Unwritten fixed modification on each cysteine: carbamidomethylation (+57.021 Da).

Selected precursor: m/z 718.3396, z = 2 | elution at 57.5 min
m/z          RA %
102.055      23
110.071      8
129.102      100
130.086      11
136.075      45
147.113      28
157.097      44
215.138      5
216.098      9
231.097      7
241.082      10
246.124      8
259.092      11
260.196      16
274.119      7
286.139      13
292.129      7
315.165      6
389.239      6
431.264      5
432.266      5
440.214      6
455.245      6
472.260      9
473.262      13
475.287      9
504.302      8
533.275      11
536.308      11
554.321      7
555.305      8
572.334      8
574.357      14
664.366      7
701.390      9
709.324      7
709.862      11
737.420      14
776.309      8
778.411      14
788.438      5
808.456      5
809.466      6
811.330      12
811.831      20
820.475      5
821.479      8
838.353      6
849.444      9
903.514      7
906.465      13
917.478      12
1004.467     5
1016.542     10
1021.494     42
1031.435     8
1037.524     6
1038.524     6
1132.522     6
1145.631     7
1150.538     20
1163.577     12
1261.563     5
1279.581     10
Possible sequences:
#1 GVEEN(deam)GANQFEIK, probability 0.99
Formula: C61H94N16O24 | Intensity explained: 51% | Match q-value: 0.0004 | Measured neutral mass: 1434.665 Da
Peak identities:
- 147.113: y1
- 260.196: y2
- 389.239: y3
- 536.308: y4
- 664.366: y5
- 778.411: y6
- 849.444: y7
- 906.465: y8
- 1021.494: y9
- 1150.538: y10
- 1279.581: y11
- 157.097: b2
- 286.139: b3
- 130.086: y1-NH3
- 1004.467: y9-NH3
- 1132.522: y10-H2O
- 1261.563: y11-H2O
- 129.102: a2
- 231.097: internal EE-CO
- 241.082: internal EE-H2O
- 259.092: internal EE
- 102.055: E immonium

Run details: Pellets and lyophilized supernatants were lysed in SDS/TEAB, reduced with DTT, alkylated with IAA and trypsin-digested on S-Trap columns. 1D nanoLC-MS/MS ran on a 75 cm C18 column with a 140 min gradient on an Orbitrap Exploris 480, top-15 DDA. The peptides result from digestion with trypsin. Acquisition details: instrument Orbitrap Exploris 480, fragmentation HCD.